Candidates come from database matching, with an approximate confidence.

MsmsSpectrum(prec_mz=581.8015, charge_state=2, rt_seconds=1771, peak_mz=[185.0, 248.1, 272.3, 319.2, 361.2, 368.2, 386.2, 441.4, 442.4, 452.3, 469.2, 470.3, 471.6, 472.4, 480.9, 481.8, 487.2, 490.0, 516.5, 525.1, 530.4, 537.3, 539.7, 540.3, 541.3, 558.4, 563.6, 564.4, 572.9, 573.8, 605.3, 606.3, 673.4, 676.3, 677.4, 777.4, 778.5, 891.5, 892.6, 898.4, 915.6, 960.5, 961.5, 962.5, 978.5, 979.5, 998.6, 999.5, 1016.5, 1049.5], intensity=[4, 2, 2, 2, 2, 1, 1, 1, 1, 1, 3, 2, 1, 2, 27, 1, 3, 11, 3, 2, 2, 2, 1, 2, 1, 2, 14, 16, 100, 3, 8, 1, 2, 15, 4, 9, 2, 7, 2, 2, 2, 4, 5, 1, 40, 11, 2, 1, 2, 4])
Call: LASNTADELTK
Conf.: 0.99
Elemental formula: C48H83N13O20; Theoretical neutral mass: 1161.5877 Da; Mass error: +0.6 ppm; Backbone bonds with an ion: 8 of 10; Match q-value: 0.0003; Species: Clostridioides difficile; Order not shown by the fragments: D7-L9
Assigned peaks:
y5: 605.3
y6: 676.3
y7: 777.4
y8: 891.5
y9: 978.5
y9 2+: 490.0
y10: 1049.5
b2: 185.0
b5: 487.2
b9: 915.6
b10: 1016.5
y9-H2O: 960.5
y9-NH3: 961.5
y9-H2O 2+: 480.9
b5-H2O: 469.2
parent-H2O 2+: 572.9
y5 M+1: 606.3
y6 M+1: 677.4
y7 M+1: 778.5
y8 M+1: 892.6
y9-NH3 M+1: 962.5
y9 M+1: 979.5

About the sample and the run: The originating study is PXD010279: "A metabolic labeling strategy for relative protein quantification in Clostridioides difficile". The sample analysed here came from Clostridioides difficile 630. Sample details: strain: 630Δerm; material: cells; extract: cytosolic protein fraction; medium: brain heart infusion (BHI) complex medium; time: late exponential phase; internal standard: 15N-labelled cells grown on 15N-CDCM. Digestion: trypsin. Tandem mass spectra were obtained on LTQ Orbitrap Velos by means of CID fragmentation. Fragment tolerance: 0.5 m/z.